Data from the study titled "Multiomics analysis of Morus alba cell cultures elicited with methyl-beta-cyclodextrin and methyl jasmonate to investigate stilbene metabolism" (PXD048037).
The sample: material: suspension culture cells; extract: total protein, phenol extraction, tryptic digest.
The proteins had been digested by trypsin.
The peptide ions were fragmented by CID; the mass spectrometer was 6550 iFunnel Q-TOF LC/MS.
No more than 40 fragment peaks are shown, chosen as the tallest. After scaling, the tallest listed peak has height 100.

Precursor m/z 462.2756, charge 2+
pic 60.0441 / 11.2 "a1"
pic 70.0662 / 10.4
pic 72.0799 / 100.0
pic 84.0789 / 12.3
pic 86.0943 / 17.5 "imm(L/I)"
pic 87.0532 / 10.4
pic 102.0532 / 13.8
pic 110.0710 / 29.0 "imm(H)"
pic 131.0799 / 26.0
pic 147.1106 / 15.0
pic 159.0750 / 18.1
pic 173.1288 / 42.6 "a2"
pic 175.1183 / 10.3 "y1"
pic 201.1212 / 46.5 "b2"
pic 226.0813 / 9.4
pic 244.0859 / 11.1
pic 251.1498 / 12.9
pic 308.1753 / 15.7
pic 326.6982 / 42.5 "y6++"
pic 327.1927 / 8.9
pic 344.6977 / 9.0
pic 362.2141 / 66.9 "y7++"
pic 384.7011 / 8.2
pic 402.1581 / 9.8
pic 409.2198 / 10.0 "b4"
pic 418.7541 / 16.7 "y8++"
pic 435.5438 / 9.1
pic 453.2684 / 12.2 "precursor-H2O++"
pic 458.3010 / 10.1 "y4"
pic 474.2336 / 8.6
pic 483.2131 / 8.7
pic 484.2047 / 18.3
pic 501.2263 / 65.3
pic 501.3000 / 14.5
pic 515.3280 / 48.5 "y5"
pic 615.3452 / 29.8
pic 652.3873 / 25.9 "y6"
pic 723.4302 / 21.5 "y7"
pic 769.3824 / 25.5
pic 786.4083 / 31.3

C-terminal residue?
Arginine, R.

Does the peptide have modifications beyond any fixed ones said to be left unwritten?
No, there is none to report.

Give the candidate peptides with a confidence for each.
SLAHGGLIR, probability 0.99

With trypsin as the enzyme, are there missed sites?
The peptide contains none.

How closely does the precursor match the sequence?
Expected m/z 462.2747; deviation +1.9 ppm.

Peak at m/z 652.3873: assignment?
The peak at m/z 652.3873 is the ion y6, which here means the last 6 residues (HGGLIR), charge 1+.